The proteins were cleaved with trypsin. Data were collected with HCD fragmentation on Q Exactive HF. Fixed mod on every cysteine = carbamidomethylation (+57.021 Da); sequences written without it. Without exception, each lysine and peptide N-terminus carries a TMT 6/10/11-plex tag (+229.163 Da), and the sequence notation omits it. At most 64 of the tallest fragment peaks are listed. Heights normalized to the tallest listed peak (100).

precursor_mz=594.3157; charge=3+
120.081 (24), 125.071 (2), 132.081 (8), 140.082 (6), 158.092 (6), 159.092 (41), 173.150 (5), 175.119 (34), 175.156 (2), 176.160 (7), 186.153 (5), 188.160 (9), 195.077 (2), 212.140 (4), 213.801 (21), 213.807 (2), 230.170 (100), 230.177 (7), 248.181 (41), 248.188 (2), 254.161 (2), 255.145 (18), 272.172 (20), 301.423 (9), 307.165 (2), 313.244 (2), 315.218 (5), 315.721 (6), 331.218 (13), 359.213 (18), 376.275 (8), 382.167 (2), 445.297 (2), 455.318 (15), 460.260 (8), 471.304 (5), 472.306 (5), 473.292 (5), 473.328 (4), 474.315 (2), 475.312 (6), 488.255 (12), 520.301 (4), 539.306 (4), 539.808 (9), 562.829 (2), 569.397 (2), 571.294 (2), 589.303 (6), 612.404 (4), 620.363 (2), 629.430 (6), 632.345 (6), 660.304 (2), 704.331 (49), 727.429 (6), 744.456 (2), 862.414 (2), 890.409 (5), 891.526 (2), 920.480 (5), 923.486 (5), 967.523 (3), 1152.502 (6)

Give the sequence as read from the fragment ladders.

Precursor m/z 594.3157, charge 3+, neutral mass 1779.925 Da.

Here is the y series, read from the C-terminus and starting from water plus a proton (19.018):
y1 175.119: +156.101 = R
y2 272.172: +97.053 = P
y3 629.430: +357.258 = K(+229.16)
y4 744.456: +115.026 = D
y5 891.526: +147.070 = F
Gap between the last y ion and the whole peptide (MH+): 889.41 = an unresolved gap

Series: b; read from: N-terminus; start: a proton (1.007):
b1 359.213: +358.206 = E with the terminal +229.16
b2 488.255: +129.042 = E
b3 589.303: +101.048 = T
b4 704.331: +115.028 = D
b5 890.409: +186.078 = W
b7 1152.502: +262.093 = a gap that fits D + F, or M + M (order open)
The gap from the last b ion to the whole peptide (MH+, less water) is 610.42, which corresponds to an unresolved gap

Spectrum assigned to EETDWFDKPR (calc. 1779.920 Da).

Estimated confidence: confident
Annotation:
mz,ion
230.170,tag ion
704.331,b4
159.092,W immonium
175.119,y1
120.081,F immonium
272.172,y2
359.213,b1
255.145,y2-NH3
455.318,KP internal
331.218,a1
488.255,b2
460.260,a2
1152.502,b7
589.303,b3
158.092,y1-NH3
629.430,y3
727.429,y4-NH3
473.292,DK internal
890.409,b5
315.218,y3^2+
539.306,y6^2+
612.404,y3-NH3
744.456,y4
891.526,y5
862.414,a5
620.363,FDK internal
445.297,DK-CO internal
571.294,b3-H2O
254.161,y2-H2O